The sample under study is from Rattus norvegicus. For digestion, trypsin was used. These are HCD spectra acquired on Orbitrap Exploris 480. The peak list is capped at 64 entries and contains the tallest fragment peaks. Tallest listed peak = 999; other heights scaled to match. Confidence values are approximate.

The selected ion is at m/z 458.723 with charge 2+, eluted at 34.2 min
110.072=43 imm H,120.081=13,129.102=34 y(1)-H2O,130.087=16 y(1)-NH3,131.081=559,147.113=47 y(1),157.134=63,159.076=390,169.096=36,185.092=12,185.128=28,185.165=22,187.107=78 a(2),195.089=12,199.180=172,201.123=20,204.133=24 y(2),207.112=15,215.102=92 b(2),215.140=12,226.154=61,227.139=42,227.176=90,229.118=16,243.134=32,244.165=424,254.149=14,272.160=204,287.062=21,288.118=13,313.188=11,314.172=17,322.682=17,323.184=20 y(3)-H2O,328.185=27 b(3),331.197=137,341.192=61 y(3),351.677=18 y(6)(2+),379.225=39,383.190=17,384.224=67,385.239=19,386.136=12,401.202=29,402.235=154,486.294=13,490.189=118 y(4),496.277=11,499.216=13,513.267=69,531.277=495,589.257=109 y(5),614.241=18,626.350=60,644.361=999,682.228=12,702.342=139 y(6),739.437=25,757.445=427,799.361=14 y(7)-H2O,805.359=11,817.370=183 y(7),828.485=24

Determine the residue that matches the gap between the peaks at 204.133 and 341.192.
The gap equals 137.059 and corresponds to histidine (H), which has a residue mass of 137.059.

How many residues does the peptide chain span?
Its length is 8 residues.

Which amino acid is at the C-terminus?
Lysine, symbol K.

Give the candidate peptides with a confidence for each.
#1 VDLVC[+45.9877]HGK	99%
Likely co-fragmented peptide: SAILEASPK (2+, m/z 458.26): b(2) at 159.076; y(2) at 244.165; b(3) at 272.160; y(3) at 331.197; y(4) at 402.235; y(5) at 531.277; y(6) at 644.361; y(7) at 757.445; y(8) at 828.485